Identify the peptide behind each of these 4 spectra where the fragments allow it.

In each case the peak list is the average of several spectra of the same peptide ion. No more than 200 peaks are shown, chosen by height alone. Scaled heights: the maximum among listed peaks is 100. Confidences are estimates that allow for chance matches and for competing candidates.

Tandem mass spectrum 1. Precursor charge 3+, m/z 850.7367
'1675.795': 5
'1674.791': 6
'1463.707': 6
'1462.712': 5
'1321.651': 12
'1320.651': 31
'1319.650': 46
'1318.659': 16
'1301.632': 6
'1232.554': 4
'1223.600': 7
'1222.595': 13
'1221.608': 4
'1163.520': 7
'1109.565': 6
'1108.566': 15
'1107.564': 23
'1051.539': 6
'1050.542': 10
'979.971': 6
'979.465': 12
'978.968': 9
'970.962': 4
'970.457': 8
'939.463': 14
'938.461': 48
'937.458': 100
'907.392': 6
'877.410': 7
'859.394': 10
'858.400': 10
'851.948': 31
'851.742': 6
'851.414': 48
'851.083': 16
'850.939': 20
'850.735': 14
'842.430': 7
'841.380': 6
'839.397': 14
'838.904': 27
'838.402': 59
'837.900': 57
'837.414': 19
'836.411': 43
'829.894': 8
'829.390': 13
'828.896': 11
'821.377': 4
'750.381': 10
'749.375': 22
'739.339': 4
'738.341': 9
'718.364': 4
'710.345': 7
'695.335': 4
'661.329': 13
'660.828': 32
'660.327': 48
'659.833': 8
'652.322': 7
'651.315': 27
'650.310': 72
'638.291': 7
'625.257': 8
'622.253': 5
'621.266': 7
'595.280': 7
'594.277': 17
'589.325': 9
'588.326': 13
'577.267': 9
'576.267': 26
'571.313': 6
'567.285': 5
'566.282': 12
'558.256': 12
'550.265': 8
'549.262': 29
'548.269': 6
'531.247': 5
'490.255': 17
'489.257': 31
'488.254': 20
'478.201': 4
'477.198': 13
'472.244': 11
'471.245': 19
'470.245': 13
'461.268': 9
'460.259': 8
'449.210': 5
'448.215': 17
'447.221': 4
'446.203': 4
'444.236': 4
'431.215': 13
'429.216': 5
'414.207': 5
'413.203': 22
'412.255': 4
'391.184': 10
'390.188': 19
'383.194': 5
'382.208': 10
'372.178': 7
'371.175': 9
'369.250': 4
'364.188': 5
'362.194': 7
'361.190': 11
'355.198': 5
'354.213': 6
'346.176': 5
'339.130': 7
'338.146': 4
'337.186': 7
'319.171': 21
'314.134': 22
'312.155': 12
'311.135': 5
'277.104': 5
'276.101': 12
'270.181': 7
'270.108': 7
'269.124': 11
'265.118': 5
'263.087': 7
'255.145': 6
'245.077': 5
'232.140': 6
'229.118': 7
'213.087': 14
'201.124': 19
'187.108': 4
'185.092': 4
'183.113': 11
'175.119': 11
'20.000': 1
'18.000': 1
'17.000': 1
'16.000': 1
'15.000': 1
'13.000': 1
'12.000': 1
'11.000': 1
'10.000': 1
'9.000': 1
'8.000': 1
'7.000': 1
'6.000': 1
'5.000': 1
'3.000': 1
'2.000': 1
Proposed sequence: VTETYPANPNGSPN[Deamidated]GITSVTTESGR
Chance of being right: 60%
Next best: VTETYPANPN[Deamidated]GSPNGITSVTTESGR, probability 40%
The doubt is over which residue is modified.
Matched peaks (top candidate):
m/z 937.458: y9
m/z 650.310: y6
m/z 838.402: y17^2+ M+1
m/z 837.900: y17^2+
m/z 660.327: y13^2+
m/z 851.414: p^3+ M+2
m/z 938.461: y9 M+1
m/z 1319.650: y13
m/z 836.411: y8
m/z 660.828: y13^2+ M+1
m/z 1320.651: y13 M+1
m/z 549.262: y5
m/z 838.904: y17^2+ M+2
m/z 651.315: y6 M+1
m/z 576.267: b5-18
m/z 1107.564: y11
m/z 413.203: b4-18
m/z 749.375: y7
m/z 319.171: y3
m/z 201.124: b2
m/z 837.414: y8 M+1
m/z 448.215: y4
m/z 594.277: b5
m/z 851.083: p^3+ M+1
m/z 1108.566: y11 M+1
m/z 850.735: p^3+
m/z 839.397: y17^2+ M+3
m/z 213.087: int PN[Deamidated]
m/z 939.463: y9 M+2
m/z 431.215: b4
m/z 829.390: y17-17^2+
m/z 1222.595: y12
m/z 661.329: y13^2+ M+2
m/z 1321.651: y13 M+2
m/z 566.282: a5
m/z 979.465: y20^2+ M+1
m/z 312.155: b3-18
m/z 828.896: y17-18^2+
m/z 269.124: int PNG
m/z 183.113: b2-18
m/z 175.119: y1
m/z 858.400: b8-18
m/z 750.381: y7 M+1
m/z 859.394: b8-18 M+1
m/z 1050.542: y10
m/z 978.968: y20^2+
m/z 577.267: b5-18 M+1
m/z 550.265: y5 M+1
m/z 829.894: y17-17^2+ M+1
m/z 970.457: y20-17^2+
m/z 1223.600: y12 M+1
m/z 270.108: int PN[Deamidated]G
m/z 652.322: y6 M+2
m/z 595.280: b5 M+1
m/z 1674.791: y17
m/z 851.742: p^3+ M+3
m/z 1301.632: y13-18
m/z 979.971: y20^2+ M+2
m/z 1463.707: y15
m/z 232.140: y2
m/z 1051.539: y10 M+1
m/z 1109.565: y11 M+2
m/z 414.207: b4-18 M+1
m/z 1675.795: y17 M+1
m/z 265.118: int TY
m/z 567.285: a5 M+1
m/z 531.247: y5-18
m/z 383.194: int PN[Deamidated]GI
m/z 695.335: y14-17^2+
m/z 970.962: y20-17^2+ M+1
m/z 187.108: int SV
m/z 446.203: int YPAN
m/z 185.092: int SP

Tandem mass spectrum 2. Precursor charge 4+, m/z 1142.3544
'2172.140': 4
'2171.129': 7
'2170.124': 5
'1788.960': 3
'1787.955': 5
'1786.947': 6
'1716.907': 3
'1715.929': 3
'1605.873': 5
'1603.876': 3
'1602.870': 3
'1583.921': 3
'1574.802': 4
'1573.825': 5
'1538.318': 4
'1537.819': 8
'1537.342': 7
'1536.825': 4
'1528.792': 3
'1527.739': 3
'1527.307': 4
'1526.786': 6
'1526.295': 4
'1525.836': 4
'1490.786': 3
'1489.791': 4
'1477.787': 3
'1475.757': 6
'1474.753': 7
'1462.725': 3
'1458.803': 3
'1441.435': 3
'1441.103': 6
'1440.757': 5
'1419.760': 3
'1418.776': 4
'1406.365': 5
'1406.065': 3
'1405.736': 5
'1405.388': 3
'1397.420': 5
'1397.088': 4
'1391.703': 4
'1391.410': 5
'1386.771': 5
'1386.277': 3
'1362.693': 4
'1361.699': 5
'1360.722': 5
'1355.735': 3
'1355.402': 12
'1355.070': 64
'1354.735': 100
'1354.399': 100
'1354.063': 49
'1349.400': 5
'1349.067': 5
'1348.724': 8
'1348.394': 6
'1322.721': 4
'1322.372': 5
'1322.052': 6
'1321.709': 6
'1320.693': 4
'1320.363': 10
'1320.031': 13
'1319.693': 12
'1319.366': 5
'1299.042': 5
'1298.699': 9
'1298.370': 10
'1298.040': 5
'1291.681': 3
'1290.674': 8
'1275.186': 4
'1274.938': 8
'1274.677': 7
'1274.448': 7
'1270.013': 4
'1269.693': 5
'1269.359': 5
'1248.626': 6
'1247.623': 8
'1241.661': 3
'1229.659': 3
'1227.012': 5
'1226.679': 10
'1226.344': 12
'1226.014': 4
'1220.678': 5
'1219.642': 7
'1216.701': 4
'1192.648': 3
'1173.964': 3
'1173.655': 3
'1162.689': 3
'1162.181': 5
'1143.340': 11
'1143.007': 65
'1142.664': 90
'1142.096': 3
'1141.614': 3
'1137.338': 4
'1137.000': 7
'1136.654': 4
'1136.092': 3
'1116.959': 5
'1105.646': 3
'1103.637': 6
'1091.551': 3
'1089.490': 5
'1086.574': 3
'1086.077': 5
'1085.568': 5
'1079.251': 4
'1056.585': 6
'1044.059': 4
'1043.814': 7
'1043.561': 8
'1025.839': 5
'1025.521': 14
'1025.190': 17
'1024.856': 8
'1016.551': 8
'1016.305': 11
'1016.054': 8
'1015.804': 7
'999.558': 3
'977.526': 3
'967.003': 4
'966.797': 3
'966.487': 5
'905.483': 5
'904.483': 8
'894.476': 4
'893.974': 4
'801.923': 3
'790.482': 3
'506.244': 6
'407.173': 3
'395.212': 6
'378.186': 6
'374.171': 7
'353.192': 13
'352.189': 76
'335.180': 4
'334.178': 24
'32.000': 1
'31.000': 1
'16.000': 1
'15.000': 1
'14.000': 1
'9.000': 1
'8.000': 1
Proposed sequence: VFMQPASEGTGIIAGGAMRAVLEVAGVHN[Deamidated]VLAKAYGSTNPINVVR
Chance of being right: 90%
Next best: nothing close
Formula: C201H329N57O60S2
Explained intensity: 12%
Order taken from the database: V1-F2, P5-S7, G9-T10, G11-I12, A14-G16, A17-V27, H28-V30, S37-I41, N42-R45
Matched peaks:
m/z 1226.344: y37^3+
m/z 1226.679: y37^3+ M+1
m/z 1290.674: y12
m/z 1219.642: y11
m/z 1441.103: y43^3+ M+1
m/z 1056.585: y10
m/z 506.244: b4
m/z 378.186: b3
m/z 1360.722: b41^3+
m/z 1573.825: y31-18^2+
m/z 1269.359: y38^3+
m/z 1227.012: y37^3+ M+2
m/z 1269.693: y38^3+ M+1
m/z 1397.420: y42^3+ M+1
m/z 1116.959: y33^3+
m/z 1440.757: y43^3+
m/z 1489.791: y14
m/z 1418.776: y13
m/z 1574.802: b32^2+
m/z 1397.088: y42^3+
m/z 1525.836: y29^2+
m/z 1270.013: y38^3+ M+2
m/z 1079.251: y32^3+
m/z 1441.435: y43^3+ M+2
m/z 1603.876: y15 M+1
m/z 999.558: y9
m/z 1291.681: y12 M+1
m/z 1602.870: y15
m/z 1490.786: y14 M+1
m/z 1173.655: y35^3+
m/z 1419.760: y13 M+1
m/z 977.526: y18^2+

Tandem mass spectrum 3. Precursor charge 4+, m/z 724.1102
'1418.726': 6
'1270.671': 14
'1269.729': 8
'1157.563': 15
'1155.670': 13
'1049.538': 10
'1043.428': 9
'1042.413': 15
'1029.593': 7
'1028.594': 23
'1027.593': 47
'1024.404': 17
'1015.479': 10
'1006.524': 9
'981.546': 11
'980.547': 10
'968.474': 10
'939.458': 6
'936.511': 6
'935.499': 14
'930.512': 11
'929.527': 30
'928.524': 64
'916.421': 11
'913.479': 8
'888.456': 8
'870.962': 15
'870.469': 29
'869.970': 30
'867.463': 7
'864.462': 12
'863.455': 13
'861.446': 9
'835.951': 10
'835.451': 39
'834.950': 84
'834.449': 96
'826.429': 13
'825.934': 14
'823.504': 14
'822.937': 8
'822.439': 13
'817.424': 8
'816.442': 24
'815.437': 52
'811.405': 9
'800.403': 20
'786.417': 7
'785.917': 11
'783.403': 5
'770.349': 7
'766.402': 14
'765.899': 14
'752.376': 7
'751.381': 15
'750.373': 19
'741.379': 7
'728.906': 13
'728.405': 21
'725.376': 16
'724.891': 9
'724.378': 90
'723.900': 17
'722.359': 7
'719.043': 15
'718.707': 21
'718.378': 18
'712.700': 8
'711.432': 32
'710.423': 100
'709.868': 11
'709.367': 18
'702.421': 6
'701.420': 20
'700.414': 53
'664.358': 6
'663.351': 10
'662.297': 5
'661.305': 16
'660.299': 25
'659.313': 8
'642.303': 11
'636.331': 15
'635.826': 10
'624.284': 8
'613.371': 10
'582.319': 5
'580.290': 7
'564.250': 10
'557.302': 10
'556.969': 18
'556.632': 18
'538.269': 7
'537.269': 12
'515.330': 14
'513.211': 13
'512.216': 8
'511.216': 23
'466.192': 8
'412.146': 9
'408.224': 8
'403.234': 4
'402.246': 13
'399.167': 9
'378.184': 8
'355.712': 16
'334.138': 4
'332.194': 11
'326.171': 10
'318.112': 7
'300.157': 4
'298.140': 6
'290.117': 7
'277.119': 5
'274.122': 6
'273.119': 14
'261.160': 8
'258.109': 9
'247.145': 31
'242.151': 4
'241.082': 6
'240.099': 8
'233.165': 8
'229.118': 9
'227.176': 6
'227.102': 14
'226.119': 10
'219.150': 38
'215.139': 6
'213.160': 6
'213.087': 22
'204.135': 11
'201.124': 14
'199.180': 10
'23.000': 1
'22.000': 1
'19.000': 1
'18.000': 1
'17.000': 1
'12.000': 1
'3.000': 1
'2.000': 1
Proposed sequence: VFMADFEDSLAPDWNKVIDGQINLR
Chance of being right: 99%
Next best: nothing close
Formula: C130H197N33O40S
Explained intensity: 49%
Order taken from the database: V1-F2, A4-D5, F6-S9, G20-Q21, N23-R25
Matched peaks:
m/z 834.449: y14^2+
m/z 834.950: y14^2+ M+1
m/z 928.524: y8
m/z 700.414: y6
m/z 815.437: y7
m/z 1027.593: y9
m/z 835.451: y14^2+ M+2
m/z 219.150: a2
m/z 247.145: b2
m/z 929.527: y8 M+1
m/z 869.970: y15^2+
m/z 870.469: y15^2+ M+1
m/z 816.442: y7 M+1
m/z 1028.594: y9 M+1
m/z 213.087: int PD
m/z 728.405: y12^2+
m/z 701.420: y6 M+1
m/z 556.969: y14^3+ M+1
m/z 556.632: y14^3+
m/z 1024.404: b9-18
m/z 1042.413: b9
m/z 870.962: y15^2+ M+2
m/z 825.934: y14-17^2+
m/z 515.330: y4
m/z 201.124: int SL
m/z 513.211: int PDWN
m/z 826.429: y14-17^2+ M+1
m/z 402.246: y3
m/z 728.906: y12^2+ M+1
m/z 1155.670: y10
m/z 785.917: y13^2+
m/z 835.951: y14^2+ M+3
m/z 564.250: b5
m/z 557.302: y14^3+ M+2
m/z 229.118: int ID
m/z 399.167: int PDW
m/z 1043.428: b9 M+1
m/z 861.446: y15-17^2+
m/z 378.184: b3
m/z 408.224: y7^2+
m/z 1269.729: y11
m/z 1029.593: y9 M+2
m/z 786.417: y13^2+ M+1
m/z 318.112: int MAD
m/z 702.421: y6 M+2
m/z 213.160: int VI
m/z 277.119: int FE
m/z 334.138: int ADF
m/z 242.151: int QI

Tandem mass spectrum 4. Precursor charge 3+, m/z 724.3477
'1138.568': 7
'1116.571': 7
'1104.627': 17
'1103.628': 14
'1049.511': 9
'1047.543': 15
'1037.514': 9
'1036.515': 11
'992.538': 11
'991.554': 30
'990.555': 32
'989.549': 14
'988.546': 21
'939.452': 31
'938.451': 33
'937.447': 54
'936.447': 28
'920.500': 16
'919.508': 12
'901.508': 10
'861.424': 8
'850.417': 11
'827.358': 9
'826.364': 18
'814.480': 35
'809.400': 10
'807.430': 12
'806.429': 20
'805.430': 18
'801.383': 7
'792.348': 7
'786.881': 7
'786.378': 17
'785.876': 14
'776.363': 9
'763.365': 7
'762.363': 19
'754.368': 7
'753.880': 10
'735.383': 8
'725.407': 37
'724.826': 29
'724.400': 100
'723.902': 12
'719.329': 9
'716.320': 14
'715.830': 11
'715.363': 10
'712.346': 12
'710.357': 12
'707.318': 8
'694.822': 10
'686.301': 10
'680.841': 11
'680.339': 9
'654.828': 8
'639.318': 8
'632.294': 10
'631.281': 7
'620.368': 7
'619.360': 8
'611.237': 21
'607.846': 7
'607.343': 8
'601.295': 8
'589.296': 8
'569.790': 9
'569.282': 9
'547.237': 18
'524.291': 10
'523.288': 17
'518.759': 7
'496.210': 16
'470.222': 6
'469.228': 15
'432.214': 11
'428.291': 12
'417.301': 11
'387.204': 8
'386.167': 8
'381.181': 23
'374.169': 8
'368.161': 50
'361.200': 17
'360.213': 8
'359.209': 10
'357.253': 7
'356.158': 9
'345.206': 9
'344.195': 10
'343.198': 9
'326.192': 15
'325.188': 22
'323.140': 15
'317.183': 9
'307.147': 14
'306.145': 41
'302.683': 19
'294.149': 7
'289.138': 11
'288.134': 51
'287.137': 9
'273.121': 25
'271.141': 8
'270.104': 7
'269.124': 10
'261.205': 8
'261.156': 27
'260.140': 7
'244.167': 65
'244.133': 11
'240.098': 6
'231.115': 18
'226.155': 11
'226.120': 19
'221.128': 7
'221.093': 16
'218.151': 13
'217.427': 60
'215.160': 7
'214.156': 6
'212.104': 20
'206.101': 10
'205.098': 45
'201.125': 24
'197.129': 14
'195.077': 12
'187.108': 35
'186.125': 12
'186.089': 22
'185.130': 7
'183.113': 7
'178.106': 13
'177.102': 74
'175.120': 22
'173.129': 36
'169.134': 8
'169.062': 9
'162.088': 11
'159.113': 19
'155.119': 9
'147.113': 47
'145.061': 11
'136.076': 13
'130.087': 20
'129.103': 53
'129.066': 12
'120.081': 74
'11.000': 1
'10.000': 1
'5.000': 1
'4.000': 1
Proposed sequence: VSGQTQFN[Deamidated]GVNVLSKN[Deamidated]DSM[Oxidation]K
Chance of being right: 80%
Next best: VSGQTQFNGVN[Deamidated]VLSKN[Deamidated]DSM[Oxidation]K, probability 15%
The doubt is over which residue is modified.
Matched peaks (top candidate):
m/z 120.081: imm F
m/z 129.103: y1-18
m/z 147.113: y1
m/z 187.108: b2
m/z 381.181: y3
m/z 611.237: y5
m/z 130.087: y1-17
m/z 762.363: y7-64
m/z 159.113: a2
m/z 226.120: b3-18
m/z 826.364: y7
m/z 547.237: y5-64
m/z 786.378: y14^2+ M+1
m/z 496.210: y4
m/z 785.876: y14^2+
m/z 712.346: y13^2+
m/z 432.214: y4-64
m/z 244.133: b3
m/z 680.841: y13-64^2+ M+1
m/z 753.880: y14-64^2+
m/z 827.358: y7 M+1
m/z 317.183: y3-64
m/z 680.339: y13-64^2+
m/z 601.295: b6
m/z 654.828: y12^2+
m/z 786.881: y14^2+ M+2
m/z 294.149: y2
m/z 763.365: y7-64 M+1
m/z 240.098: y4-17^2+
m/z 470.222: y8^2+

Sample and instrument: This one is from Escherichia coli. The fragmentation method was HCD.